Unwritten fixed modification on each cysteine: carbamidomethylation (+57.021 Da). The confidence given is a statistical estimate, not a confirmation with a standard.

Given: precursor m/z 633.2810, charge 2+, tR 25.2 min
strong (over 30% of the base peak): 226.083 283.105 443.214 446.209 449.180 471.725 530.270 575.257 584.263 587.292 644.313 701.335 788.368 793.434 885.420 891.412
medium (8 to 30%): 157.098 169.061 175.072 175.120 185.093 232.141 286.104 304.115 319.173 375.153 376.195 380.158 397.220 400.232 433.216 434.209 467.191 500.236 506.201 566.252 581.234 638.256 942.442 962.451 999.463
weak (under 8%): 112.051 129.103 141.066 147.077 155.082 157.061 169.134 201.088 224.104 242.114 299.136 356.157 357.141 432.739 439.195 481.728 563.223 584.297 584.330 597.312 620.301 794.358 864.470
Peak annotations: 175.120: y1 +R | 400.232: y3 +PQ | 794.358: y6 +VQS[+79.9663] | 891.412: y7 +P | 446.209: y7++ | 962.451: y8 +A | 481.728: y8++ | 175.072: b2 +SS | 304.115: b3 +E | 375.153: b4 +A | 597.312: y5-H3PO4 | 793.434: y7-H3PO4 | 397.220: y7-H3PO4++ | 864.470: y8-H3PO4 | 432.739: y8-H3PO4++ | 157.061: b2-H2O | 286.104: b3-H2O | 357.141: b4-H2O | 147.077: a2 | 584.297: parent-H3PO4++
Proposed sequence: SSEAPVQS[+79.9663]PQR
Conf.: very strong
Elemental formula: C48H81N16O22P
Error: +2.0 ppm
Share of listed intensity explained: 23%
Bonds covered: 6 of 10
Source protein: Ankyrin repeat domain-containing protein 27 (ANKRD27, Q96NW4)
Residues: 627-637
Protein's organism: Homo sapiens
Measured neutral mass: 1264.547 Da

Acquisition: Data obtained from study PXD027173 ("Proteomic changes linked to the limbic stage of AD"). The sample under study is from Homo sapiens. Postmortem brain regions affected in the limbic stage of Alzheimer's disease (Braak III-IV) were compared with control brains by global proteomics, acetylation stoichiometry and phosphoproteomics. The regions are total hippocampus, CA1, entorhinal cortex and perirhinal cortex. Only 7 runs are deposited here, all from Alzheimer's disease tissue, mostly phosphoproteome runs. Experimental condition: material: brain tissue, perirhinal cortex; clinical group: Alzheimer's disease (Braak stage III-IV); extract: Fe(III)-IMAC phosphopeptide enrichment. The protein sample was treated with trypsin for digestion. MS instrument: Q Exactive HF | fragmentation: HCD.